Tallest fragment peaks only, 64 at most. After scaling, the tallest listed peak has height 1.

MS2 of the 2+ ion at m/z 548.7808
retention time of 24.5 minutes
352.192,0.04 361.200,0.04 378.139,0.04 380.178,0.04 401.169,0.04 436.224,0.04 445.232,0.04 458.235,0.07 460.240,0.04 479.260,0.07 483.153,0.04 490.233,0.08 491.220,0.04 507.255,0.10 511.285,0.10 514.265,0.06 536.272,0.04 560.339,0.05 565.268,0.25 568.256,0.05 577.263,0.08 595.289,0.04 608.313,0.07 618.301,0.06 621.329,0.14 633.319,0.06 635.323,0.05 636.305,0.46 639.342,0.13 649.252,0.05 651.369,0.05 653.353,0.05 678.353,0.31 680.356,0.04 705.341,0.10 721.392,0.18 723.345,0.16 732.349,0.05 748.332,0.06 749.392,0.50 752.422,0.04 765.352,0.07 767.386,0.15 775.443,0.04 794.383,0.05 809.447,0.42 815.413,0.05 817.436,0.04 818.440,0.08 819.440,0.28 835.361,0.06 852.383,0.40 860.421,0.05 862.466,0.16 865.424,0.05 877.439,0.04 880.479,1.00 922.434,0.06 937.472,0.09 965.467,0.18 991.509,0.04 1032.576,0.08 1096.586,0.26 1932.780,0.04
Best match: SEAGLQHEIL (prob. 0.99)
Mods: none
Formula: C47H77N13O17
Monoisotopic mass: 1095.5560 Da
Backbone bonds with an ion: 8 of 9
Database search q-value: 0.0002
Species: Homo sapiens
Assignments: 511.29 (y4), 639.34 (y5), 752.42 (y6), 809.45 (y7), 880.48 (y8), 723.35 (b7), 852.38 (b8), 965.47 (b9), 621.33 (y5-H2O), 862.47 (y8-H2O), 991.51 (y9-H2O), 705.34 (b7-H2O), 835.36 (b8-NH3), 937.47 (a9), 436.22 (int. GLQH)

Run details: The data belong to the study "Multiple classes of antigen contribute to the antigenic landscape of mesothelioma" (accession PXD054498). Sample species: Homo sapiens. Sample conditions: material: pleural effusion cells; clinical group: epithelioid malignant pleural mesothelioma; extract: HLA class I peptides (W6/32 immunoprecipitation). There was no protease digestion in this experiment. Which instrument? Bruker Daltonics timsTOF series.